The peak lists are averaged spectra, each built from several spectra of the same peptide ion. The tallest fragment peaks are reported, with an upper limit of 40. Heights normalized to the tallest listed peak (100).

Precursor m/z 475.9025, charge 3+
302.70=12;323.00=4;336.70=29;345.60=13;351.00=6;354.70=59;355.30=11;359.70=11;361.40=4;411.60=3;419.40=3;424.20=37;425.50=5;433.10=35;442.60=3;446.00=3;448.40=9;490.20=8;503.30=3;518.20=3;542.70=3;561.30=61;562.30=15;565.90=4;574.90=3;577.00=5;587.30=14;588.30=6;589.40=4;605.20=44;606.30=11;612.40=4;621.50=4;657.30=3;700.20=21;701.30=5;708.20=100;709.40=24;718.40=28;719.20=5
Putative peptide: SPAFDSIM[+15.9949]AETLK (almost certain, 99%)
Elemental formula: C62H100N14O22S
Matched intensity: 68%
Source protein: Periplasmic oligopeptide-binding protein OppA (oppA, P23843)
Protein positions: 469-481
Organism: Escherichia coli
Order not fixed by the main ion series: S1-D5, E10-K13
Annotation:
302.70=12 [unknown];323.00=4 [unknown];336.70=29 [unknown];345.60=13 [y6-H2O(2+)];351.00=6 [unknown];354.70=59 [y6(2+)];355.30=11 [unknown];359.70=11 [b7(2+)];361.40=4 [unknown];411.60=3 [unknown];419.40=3 [unknown];424.20=37 [b8-H2O(2+)];425.50=5 [unknown];433.10=35 [b8(2+)];442.60=3 [unknown];446.00=3 [unknown];448.40=9 [unknown];490.20=8 [y4];503.30=3 [unknown];518.20=3 [b5];542.70=3 [unknown];561.30=61 [y5];562.30=15 [y5 M+1];565.90=4 [unknown];574.90=3 [unknown];577.00=5 [unknown];587.30=14 [unknown];588.30=6 [unknown];589.40=4 [unknown];605.20=44 [b6];606.30=11 [b6 M+1];612.40=4 [unknown];621.50=4 [unknown];657.30=3 [unknown];700.20=21 [unknown];701.30=5 [unknown];708.20=100 [y6];709.40=24 [unknown];718.40=28 [b7];719.20=5 [unknown]

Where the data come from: Sample from Escherichia coli. Fragmentation = CID. Expect fragment mass errors of up to 0.5 m/z.